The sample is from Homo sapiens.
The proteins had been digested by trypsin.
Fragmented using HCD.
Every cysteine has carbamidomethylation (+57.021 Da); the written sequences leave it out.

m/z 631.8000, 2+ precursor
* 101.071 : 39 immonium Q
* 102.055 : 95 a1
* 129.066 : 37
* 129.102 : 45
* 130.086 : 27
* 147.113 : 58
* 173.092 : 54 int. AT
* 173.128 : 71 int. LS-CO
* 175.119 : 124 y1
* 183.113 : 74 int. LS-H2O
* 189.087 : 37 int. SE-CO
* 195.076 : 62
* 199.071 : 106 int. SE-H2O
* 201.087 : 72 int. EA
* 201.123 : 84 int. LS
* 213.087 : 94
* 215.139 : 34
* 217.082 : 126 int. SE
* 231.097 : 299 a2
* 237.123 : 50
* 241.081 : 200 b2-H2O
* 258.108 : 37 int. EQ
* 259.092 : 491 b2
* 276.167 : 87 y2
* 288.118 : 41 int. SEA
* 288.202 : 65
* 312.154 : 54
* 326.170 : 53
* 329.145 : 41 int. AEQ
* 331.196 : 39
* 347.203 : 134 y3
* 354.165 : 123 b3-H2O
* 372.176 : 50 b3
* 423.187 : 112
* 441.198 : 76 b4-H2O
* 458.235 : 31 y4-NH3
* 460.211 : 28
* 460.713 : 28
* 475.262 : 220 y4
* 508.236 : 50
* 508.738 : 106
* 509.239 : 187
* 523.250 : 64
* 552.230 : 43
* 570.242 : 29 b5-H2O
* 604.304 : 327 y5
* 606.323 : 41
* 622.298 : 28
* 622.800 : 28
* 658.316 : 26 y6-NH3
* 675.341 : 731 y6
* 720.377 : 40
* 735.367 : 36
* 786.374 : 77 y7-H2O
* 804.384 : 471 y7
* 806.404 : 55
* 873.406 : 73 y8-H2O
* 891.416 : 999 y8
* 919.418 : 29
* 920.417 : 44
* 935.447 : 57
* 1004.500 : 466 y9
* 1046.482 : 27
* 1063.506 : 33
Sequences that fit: {"Q[+0.9840]ELSEAEQATR": "90%"}
Elemental formula: C50H83N15O23; Calculated mass: 1261.5786 Da; Mass error: +5.4 ppm; Matched intensity: 78%; Bond coverage: 9 of 10; Protein match: Complement C3 (C3, P01024); Location: 429-439; Protein's organism: Homo sapiens; Residues whose order the peaks leave open: Q1-E2